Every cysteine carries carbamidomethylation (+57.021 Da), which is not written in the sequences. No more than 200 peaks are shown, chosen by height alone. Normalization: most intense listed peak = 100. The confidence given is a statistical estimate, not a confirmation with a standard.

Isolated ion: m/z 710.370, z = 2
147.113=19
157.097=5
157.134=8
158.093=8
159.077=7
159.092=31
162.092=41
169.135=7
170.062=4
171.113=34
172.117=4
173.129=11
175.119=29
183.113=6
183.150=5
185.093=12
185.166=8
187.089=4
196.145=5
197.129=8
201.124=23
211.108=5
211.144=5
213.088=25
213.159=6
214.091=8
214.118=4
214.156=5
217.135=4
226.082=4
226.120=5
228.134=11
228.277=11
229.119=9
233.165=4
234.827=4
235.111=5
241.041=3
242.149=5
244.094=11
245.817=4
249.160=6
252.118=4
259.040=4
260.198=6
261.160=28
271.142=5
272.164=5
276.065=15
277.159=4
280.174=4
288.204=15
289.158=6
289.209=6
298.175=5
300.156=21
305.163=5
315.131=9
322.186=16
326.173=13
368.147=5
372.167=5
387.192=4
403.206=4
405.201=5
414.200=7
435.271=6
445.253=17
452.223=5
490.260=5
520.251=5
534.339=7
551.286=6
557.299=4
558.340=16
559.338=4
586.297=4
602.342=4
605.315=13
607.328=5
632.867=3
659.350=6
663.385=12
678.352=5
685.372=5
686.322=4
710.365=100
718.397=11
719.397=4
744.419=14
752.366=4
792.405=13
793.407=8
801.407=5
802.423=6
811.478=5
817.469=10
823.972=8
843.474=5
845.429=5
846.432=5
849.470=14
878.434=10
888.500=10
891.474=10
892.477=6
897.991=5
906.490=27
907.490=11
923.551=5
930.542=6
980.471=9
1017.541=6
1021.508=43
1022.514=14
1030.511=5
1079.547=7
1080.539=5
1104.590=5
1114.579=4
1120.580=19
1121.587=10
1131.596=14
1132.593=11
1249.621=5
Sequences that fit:
  GLEVDGWEVIFR (very strong)
Formula: C66H98N16O19
Theoretical neutral mass: 1418.7194 Da
Matched intensity: 34%
Species: Bombyx mori
Neutral mass: 1418.725 Da
Order not shown by the fragments: G1-L2
Peak assignments: y1+ = 175.119, y2+ = 322.186, y3+ = 435.271, y4+ = 534.339, y5+ = 663.385, y6+ = 849.470, y7+ = 906.490, y8+ = 1021.508, y9+ = 1120.580, y10+ = 1249.621, b2+ = 171.113, b3+ = 300.156, y1-NH3+ = 158.093, y2-NH3+ = 305.163, a3+ = 272.164, precursor++ = 710.365, immonium W = 159.092, b2+ M+1 = 172.117, y7+ M+1 = 907.490, y8+ M+1 = 1022.514, y9+ M+1 = 1121.587

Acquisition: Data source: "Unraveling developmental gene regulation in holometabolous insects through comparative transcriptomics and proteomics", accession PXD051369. Sample source (organism): Bombyx mori. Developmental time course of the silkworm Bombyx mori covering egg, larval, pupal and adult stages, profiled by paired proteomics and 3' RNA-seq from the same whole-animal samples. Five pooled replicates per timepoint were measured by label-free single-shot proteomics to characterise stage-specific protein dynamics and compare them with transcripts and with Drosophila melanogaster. Recorded for this sample: material: whole animal; time: egg, freshly laid (white); stage: egg. For digestion, trypsin was used. The mass spectrometer used was Orbitrap Exploris 480, with HCD as the fragmentation method.